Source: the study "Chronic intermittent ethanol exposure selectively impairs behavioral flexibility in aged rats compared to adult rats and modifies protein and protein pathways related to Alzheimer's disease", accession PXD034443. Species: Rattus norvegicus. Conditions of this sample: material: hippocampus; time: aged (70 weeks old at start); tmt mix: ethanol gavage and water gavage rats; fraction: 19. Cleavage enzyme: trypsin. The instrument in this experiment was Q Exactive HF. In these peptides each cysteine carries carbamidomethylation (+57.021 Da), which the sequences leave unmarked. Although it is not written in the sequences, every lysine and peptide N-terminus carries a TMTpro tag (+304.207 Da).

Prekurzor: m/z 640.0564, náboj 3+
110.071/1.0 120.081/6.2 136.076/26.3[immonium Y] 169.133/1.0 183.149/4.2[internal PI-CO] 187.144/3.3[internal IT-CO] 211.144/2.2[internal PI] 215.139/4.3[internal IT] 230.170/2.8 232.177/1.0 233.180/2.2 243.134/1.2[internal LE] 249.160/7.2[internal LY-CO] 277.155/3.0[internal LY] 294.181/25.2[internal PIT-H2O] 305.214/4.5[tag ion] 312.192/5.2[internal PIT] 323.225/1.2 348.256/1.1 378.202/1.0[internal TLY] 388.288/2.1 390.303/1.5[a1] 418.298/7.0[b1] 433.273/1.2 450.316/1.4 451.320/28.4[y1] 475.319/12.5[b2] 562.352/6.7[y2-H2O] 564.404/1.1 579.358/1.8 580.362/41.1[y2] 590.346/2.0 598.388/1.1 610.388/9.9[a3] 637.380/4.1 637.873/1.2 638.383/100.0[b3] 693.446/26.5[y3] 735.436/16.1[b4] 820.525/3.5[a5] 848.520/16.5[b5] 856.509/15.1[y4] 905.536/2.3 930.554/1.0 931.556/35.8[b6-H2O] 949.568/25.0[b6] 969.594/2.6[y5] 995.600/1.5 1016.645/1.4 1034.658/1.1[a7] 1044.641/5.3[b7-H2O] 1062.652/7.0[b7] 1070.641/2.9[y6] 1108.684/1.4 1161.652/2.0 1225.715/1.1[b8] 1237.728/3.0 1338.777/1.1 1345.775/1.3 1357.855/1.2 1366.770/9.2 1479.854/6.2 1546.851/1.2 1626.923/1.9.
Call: IGYPITLYLEK (confidence 0.99)
Formula: C80[13C]14H150N14[15N]4O23
Calculated mass: 1917.1472 Da
Explained intensity: 87%
Observed mass: 1917.147 Da
Cleavage: one end was not made by the enzyme